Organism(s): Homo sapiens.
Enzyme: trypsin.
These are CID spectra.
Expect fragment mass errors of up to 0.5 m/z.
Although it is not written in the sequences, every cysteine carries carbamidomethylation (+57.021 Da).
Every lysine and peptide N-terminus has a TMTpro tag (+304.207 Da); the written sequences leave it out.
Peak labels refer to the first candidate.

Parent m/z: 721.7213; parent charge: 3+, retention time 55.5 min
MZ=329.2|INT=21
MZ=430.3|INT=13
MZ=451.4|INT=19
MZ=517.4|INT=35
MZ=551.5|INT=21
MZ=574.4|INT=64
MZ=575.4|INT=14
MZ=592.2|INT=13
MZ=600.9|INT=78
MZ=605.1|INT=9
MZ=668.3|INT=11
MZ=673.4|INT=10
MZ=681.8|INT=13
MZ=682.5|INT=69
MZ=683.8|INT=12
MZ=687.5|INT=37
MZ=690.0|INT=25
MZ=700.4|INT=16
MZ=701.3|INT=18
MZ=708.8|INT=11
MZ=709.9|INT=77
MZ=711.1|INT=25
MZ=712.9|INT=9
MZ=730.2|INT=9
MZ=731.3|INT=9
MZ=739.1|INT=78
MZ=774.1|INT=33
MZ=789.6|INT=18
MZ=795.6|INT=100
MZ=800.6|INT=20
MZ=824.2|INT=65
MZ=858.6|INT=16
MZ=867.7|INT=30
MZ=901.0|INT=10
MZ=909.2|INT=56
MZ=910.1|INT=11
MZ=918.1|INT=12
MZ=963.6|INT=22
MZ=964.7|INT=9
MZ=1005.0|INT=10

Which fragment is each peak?
329.2 → y3
430.3 → y4
517.4 → y5
551.5 → b7++
574.4 → y6
575.4 → y6 M+1
600.9 → b8++
673.4 → b9-H2O++
682.5 → b9++
687.5 → y7
739.1 → b10++
795.6 → b11++
800.6 → y8
824.2 → b12++
858.6 → a5 or b13-H2O++
867.7 → b13++
909.2 → b14-H2O++
918.1 → b14++
963.6 → y9
964.7 → y9 M+1

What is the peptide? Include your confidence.
HDLSETNVYLIGSTPGR (confident, 99%)

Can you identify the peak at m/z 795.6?
The peak at m/z 795.6 comes from b11++, that is, the first 11 residues (HDLSETNVYLI), charge 2+.